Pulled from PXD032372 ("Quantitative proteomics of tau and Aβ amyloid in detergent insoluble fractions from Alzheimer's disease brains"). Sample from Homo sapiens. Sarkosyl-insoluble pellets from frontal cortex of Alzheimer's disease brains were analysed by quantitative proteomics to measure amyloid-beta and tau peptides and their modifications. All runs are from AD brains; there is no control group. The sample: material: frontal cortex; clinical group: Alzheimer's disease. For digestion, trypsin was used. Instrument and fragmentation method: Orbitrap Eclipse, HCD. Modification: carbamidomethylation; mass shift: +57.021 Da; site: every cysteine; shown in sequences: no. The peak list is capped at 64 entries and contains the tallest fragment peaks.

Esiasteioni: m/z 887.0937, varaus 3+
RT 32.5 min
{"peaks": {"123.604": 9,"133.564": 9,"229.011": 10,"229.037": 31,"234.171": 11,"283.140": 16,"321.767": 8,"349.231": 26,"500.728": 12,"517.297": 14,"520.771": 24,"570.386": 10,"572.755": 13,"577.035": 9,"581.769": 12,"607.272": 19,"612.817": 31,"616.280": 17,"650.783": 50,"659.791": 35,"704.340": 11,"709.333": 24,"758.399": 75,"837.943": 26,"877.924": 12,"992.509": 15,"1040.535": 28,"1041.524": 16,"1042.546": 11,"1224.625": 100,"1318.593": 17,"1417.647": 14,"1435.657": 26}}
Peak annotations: y13 (1224.625) | y8 (758.399) | b15-H2O 2+ (659.791) | y13 2+ (612.817) | y11 (1040.535) | b16 (1435.657) | y11 2+ (520.771) | b16-H2O 2+ (709.333) | b14-H2O 2+ (616.280) | b15-H2O (1318.593) | int(PGQ) (283.140) | y5 (517.297) | b16-H2O (1417.647) | b13-H2O 2+ (572.755) | b13 2+ (581.769) | b11-H2O 2+ (500.728)
Match: GSHVHSGPTSAGSSSVPSPGQPGSPSVSK - 60%; else other - 40%